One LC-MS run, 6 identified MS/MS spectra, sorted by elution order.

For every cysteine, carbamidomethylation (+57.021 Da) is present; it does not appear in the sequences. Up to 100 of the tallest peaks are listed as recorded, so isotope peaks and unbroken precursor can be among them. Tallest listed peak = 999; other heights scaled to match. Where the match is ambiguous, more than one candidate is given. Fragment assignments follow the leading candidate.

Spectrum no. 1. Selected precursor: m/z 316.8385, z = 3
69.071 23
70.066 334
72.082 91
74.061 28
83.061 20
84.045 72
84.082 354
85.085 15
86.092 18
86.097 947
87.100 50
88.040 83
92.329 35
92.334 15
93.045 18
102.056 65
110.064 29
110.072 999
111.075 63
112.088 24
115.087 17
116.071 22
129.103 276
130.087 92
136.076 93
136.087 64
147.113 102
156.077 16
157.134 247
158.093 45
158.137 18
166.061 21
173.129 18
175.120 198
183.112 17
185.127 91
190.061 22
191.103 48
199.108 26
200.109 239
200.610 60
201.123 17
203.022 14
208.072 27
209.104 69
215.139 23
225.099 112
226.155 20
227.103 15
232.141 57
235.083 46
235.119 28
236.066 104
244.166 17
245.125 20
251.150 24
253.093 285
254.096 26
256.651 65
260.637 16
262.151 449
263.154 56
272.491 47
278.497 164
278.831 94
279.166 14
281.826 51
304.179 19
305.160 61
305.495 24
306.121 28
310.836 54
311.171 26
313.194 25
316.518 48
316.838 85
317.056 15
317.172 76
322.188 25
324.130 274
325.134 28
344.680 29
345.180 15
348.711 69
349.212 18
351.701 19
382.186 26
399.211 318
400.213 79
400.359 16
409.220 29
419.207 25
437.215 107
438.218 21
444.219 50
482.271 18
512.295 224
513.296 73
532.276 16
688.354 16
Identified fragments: 175.120 -> y1 +R, 262.151 -> y2 +S, 399.211 -> y3 +H, 200.109 -> y3^2, 512.295 -> y4 +L, 256.651 -> y4^2, 313.194 -> y5^2 +I, 348.711 -> y6^2 +A, 278.497 -> y7^3 +H, 253.093 -> b2 +DH, 324.130 -> b3 +A, 437.215 -> b4 +I, 158.093 -> y1-NH3, 245.125 -> y2-NH3, 382.186 -> y3-NH3, 191.103 -> y3-H2O^2, 235.083 -> b2-H2O, 306.121 -> b3-H2O, 419.207 -> b4-H2O, 88.040 -> a1, 225.099 -> a2, 409.220 -> a4, 310.836 -> parent-H2O^3, 316.838 -> parent^3, 157.134 -> int(AI-CO), 185.127 -> int(AI), 209.104 -> int(HA), 251.150 -> int(LH), 322.188 -> int(HAI), 86.097 -> Imm-L/I, 110.072 -> Imm-H, 112.088 -> Imm-R-NH3, 87.100 -> Imm-L/I iso1, 111.075 -> Imm-H iso1, 158.137 -> int(AI-CO) iso1, 200.610 -> y3^2 iso1, 254.096 -> b2 iso1, 263.154 -> y2 iso1, 278.831 -> y7^3 iso1, 279.166 -> y7^3 iso2, 311.171 -> parent-H2O^3 iso1, 317.172 -> parent^3 iso1, 325.134 -> b3 iso1, 349.212 -> y6^2 iso1, 400.213 -> y3 iso1, 438.218 -> b4 iso1, 513.296 -> y4 iso1
Best candidate: DHAILHSR
Probability: 99%
Modifications: none
Calculated monoisotopic mass: 947.4937 Da
Order not shown by the fragments: none

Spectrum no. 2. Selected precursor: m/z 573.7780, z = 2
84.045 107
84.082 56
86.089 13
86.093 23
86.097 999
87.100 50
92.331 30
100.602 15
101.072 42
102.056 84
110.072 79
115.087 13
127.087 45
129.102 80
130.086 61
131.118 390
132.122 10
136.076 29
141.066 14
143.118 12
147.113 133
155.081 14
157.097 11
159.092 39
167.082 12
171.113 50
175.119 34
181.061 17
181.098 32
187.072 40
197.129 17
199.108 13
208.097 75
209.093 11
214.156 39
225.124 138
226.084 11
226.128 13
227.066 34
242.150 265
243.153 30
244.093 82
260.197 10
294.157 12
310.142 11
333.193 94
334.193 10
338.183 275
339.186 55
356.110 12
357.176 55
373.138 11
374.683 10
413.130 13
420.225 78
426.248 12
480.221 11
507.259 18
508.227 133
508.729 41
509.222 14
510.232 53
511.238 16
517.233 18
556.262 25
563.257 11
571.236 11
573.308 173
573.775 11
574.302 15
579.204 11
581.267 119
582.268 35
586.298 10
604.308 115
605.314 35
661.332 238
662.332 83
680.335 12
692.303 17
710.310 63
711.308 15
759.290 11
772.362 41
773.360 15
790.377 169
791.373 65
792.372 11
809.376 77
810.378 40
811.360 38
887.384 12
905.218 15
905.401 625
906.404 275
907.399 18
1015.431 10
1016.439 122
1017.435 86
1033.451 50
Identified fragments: 147.113 -> y1 +K, 333.193 -> y2 +W, 420.225 -> y3 +S, 507.259 -> y4 +S, 604.308 -> y5 +P, 661.332 -> y6 +G, 790.377 -> y7 +E, 905.401 -> y8 +D, 1033.451 -> y9 +Q, 517.233 -> y9^2, 242.150 -> b2 +LQ, 357.176 -> b3 +D, 129.102 -> y1-H2O, 130.086 -> y1-NH3, 586.298 -> y5-H2O, 772.362 -> y7-H2O, 887.384 -> y8-H2O, 1016.439 -> y9-NH3, 508.227 -> y9-H2O^2, 225.124 -> b2-NH3, 214.156 -> a2, 573.775 -> parent^2, 127.087 -> int(GP-CO), 155.081 -> int(GP), 187.072 -> int(EG), 244.093 -> int(QD), 373.138 -> int(QDE), 84.045 -> Imm-E-H2O, 84.082 -> Imm-K-NH3, 86.097 -> Imm-L/I, 101.072 -> Imm-Q, 102.056 -> Imm-E, 159.092 -> Imm-W, 87.100 -> Imm-L/I iso1, 226.128 -> b2-NH3 iso1, 243.153 -> b2 iso1, 334.193 -> y2 iso1, 508.729 -> y9-H2O^2 iso1, 605.314 -> y5 iso1, 662.332 -> y6 iso1, 773.360 -> y7-H2O iso1, 791.373 -> y7 iso1, 792.372 -> y7 iso2, 906.404 -> y8 iso1, 1017.435 -> y9-NH3 iso1
Best candidate: LQDEGPSSWK
Probability: 99%
Modifications: none
Calculated monoisotopic mass: 1145.5353 Da
Order not shown by the fragments: none

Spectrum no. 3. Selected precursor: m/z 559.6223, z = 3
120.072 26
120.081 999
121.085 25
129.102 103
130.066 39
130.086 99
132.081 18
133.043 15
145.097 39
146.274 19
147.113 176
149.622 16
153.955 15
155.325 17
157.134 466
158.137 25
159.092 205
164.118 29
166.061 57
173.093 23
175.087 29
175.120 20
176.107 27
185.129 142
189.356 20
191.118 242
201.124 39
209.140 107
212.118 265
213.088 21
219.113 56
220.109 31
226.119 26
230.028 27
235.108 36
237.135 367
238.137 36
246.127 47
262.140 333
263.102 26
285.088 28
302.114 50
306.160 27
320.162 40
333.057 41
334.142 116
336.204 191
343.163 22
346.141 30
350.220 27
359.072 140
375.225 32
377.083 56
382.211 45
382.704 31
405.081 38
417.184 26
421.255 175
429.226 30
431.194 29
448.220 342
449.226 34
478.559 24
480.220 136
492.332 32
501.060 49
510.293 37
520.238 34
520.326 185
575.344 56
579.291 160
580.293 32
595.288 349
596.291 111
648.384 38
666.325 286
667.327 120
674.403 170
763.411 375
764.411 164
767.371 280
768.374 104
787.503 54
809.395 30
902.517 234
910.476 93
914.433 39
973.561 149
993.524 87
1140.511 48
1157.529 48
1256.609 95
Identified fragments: 147.113 -> y1 +K, 262.140 -> y2 +D, 448.220 -> y3 +W, 595.288 -> y4 +F, 666.325 -> y5 +A, 767.371 -> y6 +T, 914.433 -> y7 +F, 1157.529 -> y9 +QD, 185.129 -> b2 +AI, 421.255 -> b4 +VH, 520.326 -> b5 +V, 648.384 -> b6 +Q, 763.411 -> b7 +D, 382.211 -> b7^2, 910.476 -> b8 +F, 129.102 -> y1-H2O, 130.086 -> y1-NH3, 431.194 -> y3-NH3, 1140.511 -> y9-NH3, 993.524 -> b9-H2O, 157.134 -> a2, 492.332 -> a5, 145.097 -> int(TA-CO), 173.093 -> int(TA), 191.118 -> int(AF-CO), 209.140 -> int(VH-CO), 219.113 -> int(AF), 235.108 -> int(DF-CO), 237.135 -> int(VH), 263.102 -> int(DF), 302.114 -> int(WD), 320.162 -> int(FTA), 336.204 -> int(VHV), 343.163 -> int(VQD), 350.220 -> int(IVH), 480.220 -> int(HVQD), 120.081 -> Imm-F, 159.092 -> Imm-W, 121.085 -> Imm-F iso1, 158.137 -> a2 iso1, 238.137 -> int(VH) iso1, 449.226 -> y3 iso1, 596.291 -> y4 iso1, 667.327 -> y5 iso1, 764.411 -> b7 iso1, 768.374 -> y6 iso1
Best candidate: AIVHVQDFTAFWDK
Probability: 99%
Modifications: none
Calculated monoisotopic mass: 1675.8358 Da
Order not shown by the fragments: A1-I2, V3-H4

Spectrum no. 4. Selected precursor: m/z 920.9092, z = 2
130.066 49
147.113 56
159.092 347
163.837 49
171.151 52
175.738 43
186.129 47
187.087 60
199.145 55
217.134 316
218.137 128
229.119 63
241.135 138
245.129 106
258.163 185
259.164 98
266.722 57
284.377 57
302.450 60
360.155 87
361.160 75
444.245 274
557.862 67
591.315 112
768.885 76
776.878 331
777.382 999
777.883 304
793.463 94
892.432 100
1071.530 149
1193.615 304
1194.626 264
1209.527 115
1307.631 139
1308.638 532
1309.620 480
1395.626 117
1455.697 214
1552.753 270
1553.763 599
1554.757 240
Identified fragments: 147.113 -> y1 +K, 444.245 -> y4 +PAE, 591.315 -> y5 +F, 1209.527 -> y10, 1395.626 -> y12 +SV, 159.092 -> Imm-W
Best candidate: GMWASVDAMWDFPAEK
Probability: 90%
Modifications: none
Calculated monoisotopic mass: 1839.7960 Da
Order not shown by the fragments: G1-A4, S5-V6, D7-D11, P13-E15

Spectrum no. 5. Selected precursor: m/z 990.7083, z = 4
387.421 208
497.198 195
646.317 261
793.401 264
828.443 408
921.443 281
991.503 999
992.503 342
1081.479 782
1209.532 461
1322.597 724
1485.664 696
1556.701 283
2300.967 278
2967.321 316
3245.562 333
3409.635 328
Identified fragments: 646.317 -> y5, 921.443 -> y7 +QF, 1081.479 -> y8 +C, 1209.532 -> y9 +Q, 1322.597 -> y10 +I, 1485.664 -> y11 +Y, 1556.701 -> y12 +A, 828.443 -> b7
Best candidate: RSPLTICYPEYTGSNTYEEAAAYIQCQFEDLNR
Probability: 90%
Modifications: only the fixed ones
Calculated monoisotopic mass: 3958.7778 Da
Order not shown by the fragments: R1-C7, Y8-A21, Q27-F28, E29-R33

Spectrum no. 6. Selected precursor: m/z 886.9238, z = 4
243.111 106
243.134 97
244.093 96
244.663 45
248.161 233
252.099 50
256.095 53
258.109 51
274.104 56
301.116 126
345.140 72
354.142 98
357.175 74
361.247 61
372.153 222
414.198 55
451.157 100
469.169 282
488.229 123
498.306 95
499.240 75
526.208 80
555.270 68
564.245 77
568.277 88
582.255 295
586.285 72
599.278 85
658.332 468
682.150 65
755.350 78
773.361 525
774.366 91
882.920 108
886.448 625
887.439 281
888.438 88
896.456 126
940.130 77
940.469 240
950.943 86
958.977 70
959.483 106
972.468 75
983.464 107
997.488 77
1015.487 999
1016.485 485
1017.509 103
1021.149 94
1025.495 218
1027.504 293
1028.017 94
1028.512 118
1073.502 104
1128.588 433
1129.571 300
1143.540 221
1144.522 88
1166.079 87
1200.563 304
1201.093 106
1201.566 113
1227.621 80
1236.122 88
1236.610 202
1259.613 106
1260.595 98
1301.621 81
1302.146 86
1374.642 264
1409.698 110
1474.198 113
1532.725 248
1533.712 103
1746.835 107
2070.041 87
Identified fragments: 248.161 -> y2 +TK, 361.247 -> y3 +I, 498.306 -> y4 +H, 658.332 -> y5 +C, 773.361 -> y6 +D, 1015.487 -> y8 +EL, 1128.588 -> y9 +L, 1259.613 -> y10 +M, 1374.642 -> y11 +D, 1532.725 -> y13 +GT, 1746.835 -> y15 +TI, 958.977 -> y17^2 +AV, 1027.504 -> y18^2 +H, 1236.122 -> y22^2, 1301.621 -> y23^2 +M, 243.111 -> b4, 372.153 -> b5 +E, 599.278 -> b7 +NL, 1143.540 -> b23^2, 755.350 -> y6-H2O, 997.488 -> y8-H2O, 499.240 -> y8-H2O^2, 354.142 -> b5-H2O, 469.169 -> b6-NH3, 582.255 -> b7-NH3, 243.134 -> int(LE), 244.093 -> int(EN), 256.095 -> int(GTD-H2O), 258.109 -> int(AGE), 274.104 -> int(GTD), 301.116 -> int(GEN), 345.140 -> int(ENT), 357.175 -> int(ENL), 414.198 -> int(GENL), 526.208 -> int(LDCH), 774.366 -> y6 iso1, 959.483 -> y17^2 iso1, 1016.485 -> y8 iso1
Best candidate: GGAGENLENTMAAFQHAVTIGTDMLELDCHITK
Probability: 99%
Modifications: only the fixed ones
Calculated monoisotopic mass: 3543.6432 Da
Order not shown by the fragments: G1-G4, N6-L7, E8-T10, A12-Q15, A17-V18, T19-I20, G21-T22, E26-L27, T32-K33

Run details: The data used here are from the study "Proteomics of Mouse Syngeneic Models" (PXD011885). Organism(s): Mus musculus. Recorded for this sample: strain: RENCA; tumor type: renal cancer; extract: membrane-enriched fraction. Digestion enzyme: trypsin. Spectra were recorded on Q Exactive using HCD fragmentation.